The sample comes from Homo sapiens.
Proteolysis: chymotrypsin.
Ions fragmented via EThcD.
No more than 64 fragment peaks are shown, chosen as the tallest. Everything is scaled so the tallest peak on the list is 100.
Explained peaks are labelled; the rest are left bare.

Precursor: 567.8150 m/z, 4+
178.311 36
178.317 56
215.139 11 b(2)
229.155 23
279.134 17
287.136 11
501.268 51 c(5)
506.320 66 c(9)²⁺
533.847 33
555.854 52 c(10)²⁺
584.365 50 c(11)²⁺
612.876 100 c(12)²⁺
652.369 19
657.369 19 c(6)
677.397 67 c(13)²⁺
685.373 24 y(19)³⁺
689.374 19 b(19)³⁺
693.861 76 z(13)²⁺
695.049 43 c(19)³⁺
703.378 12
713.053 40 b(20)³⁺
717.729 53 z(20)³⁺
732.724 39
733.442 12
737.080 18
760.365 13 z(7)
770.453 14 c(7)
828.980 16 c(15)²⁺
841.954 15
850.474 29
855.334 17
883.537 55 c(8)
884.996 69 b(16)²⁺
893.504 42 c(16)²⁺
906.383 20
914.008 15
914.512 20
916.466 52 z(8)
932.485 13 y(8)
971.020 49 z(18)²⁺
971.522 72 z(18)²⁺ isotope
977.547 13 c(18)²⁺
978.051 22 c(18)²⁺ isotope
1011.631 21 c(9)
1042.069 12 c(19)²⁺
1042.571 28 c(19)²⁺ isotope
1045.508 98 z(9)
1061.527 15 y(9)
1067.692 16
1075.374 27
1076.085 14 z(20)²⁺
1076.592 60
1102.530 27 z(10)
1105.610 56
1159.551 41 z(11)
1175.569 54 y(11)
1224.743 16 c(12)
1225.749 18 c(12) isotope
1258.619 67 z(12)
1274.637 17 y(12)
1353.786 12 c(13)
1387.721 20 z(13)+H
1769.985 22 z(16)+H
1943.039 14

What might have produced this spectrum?
TLPDGRIIKVGGERFEAPEAL (very high, 99%)

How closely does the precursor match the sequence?
Taking 567.8141 as the calculated m/z, the error equals +1.5 ppm.

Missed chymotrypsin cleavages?
Missed after F15; count 1.

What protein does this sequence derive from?
Actin-related protein 2 (ACTR2, P61160), residues 245 to 265.

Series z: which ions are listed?
z7, z8, z9, z10, z11, z12, z13, z18 and z20.